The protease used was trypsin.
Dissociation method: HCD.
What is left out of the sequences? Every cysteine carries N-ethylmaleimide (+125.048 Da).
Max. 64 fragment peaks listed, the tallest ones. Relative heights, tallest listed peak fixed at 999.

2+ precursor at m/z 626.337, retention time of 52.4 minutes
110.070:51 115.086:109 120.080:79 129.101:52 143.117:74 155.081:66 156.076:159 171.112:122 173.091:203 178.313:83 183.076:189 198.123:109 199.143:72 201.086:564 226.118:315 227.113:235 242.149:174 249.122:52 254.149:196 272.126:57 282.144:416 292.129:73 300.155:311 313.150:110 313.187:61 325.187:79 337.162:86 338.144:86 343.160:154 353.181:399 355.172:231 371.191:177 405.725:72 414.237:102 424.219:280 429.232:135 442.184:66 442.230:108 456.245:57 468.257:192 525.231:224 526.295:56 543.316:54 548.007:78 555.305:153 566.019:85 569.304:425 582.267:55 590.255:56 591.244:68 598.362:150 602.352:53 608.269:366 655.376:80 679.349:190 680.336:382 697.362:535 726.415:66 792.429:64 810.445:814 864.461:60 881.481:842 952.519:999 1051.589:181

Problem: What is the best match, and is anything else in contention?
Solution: EAVAALQTLQAH, 99%

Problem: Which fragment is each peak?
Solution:
110.070 → imm H
143.117 → internal AV-CO
156.076 → y1
171.112 → internal AV
173.091 → a2
183.076 → b2-H2O
201.086 → b2
227.113 → y2
242.149 → internal LQ
282.144 → b3-H2O
300.155 → b3
313.187 → internal ALQ
337.162 → y3-H2O
338.144 → y3-NH3
353.181 → b4-H2O
355.172 → y3
371.191 → b4
405.725 → y7^2+
414.237 → a5
424.219 → b5-H2O
442.230 → b5
468.257 → y4
526.295 → y10^2+
569.304 → y5
679.349 → y6-H2O
680.336 → y6-NH3
697.362 → y6
792.429 → y7-H2O
810.445 → y7
864.461 → y8-NH3
881.481 → y8
952.519 → y9
1051.589 → y10

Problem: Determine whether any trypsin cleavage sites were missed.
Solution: Count: 0.